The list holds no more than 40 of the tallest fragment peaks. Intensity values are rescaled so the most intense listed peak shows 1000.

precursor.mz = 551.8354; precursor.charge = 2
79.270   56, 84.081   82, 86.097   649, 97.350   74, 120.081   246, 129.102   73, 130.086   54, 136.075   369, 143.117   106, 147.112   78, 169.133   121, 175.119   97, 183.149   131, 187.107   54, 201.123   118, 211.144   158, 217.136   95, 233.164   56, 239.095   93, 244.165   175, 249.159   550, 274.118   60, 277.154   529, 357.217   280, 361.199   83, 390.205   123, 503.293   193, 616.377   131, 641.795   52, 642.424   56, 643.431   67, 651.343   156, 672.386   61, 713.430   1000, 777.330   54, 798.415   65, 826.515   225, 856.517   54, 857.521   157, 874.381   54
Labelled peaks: y1 175.119; y4 390.205; y5 503.293; y6 616.377; y7 713.430; y7++ 357.217; y8 826.515; b2 277.154; a2 249.159; internal LP-CO 183.149; internal LP 211.144; Imm-L/I 86.097; Imm-Y 136.075
Candidates:
  YLLPLITGGR [very high]
Elemental formula: C52H87N13O13; Theoretical neutral mass: 1101.6546 Da; Precursor mass error: +1.5 ppm; Protein match: Peroxisomal membrane protein PEX14 (PEX14, A0A8C0QR36); Taxon: Canis lupus; Precursor neutral mass: 1101.656 Da

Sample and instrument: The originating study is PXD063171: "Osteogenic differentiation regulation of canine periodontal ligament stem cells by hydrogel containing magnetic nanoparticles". Organism(s): Canis lupus lupus. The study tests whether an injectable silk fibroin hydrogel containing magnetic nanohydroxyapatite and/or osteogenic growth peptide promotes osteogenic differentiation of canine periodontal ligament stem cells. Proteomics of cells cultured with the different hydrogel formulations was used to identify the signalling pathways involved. Recorded for this sample: material: periodontal ligament stem cells. Proteins were cut into peptides with trypsin. For these measurements the instrument was Q Exactive.